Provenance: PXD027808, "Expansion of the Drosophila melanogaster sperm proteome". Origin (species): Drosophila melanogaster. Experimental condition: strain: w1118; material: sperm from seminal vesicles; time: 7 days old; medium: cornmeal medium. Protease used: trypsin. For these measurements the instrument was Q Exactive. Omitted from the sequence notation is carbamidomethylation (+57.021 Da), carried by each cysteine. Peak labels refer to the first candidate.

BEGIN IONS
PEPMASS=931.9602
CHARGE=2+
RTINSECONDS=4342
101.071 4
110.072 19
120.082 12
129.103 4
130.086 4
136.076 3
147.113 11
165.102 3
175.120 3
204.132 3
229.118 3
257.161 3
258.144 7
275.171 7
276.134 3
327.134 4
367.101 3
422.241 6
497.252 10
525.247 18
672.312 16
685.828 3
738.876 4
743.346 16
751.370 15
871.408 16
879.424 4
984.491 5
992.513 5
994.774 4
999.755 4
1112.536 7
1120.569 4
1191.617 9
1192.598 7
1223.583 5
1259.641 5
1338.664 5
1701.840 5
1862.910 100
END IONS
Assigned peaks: 147.113 -> y1+ +K, 275.171 -> y2+ +Q, 422.241 -> y3+ +F, 751.370 -> y7+, 879.424 -> y8+ +Q, 992.513 -> y9+ +L, 1120.569 -> y10+ +Q, 1191.617 -> y11+ +A, 1338.664 -> y12+ +F, 525.247 -> b4+, 672.312 -> b5+ +F, 743.346 -> b6+ +A, 871.408 -> b7+ +Q, 984.491 -> b8+ +L, 1112.536 -> b9+ +Q, 685.828 -> b12++ +GNS, 129.103 -> y1-H2O+, 130.086 -> y1-NH3+, 257.161 -> y2-H2O+, 258.144 -> y2-NH3+, 497.252 -> a4+, 1862.910 -> p+, 276.134 -> int FQ, 101.071 -> imm Q, 110.072 -> imm H, 120.082 -> imm F, 136.076 -> imm Y
Top hit: [-17.0265]-QIYHFAQLQGNSAFQK (99%)
PTMs: cyclisation to pyroglutamate on the N-terminus
Formula: C86H123N23O24
Calculated mass: 1861.9111 Da
Bond coverage: 10 of 15
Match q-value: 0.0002
Observed mass: 1861.906 Da
Order not fixed by the main ion series: Q1-H4, G10-S12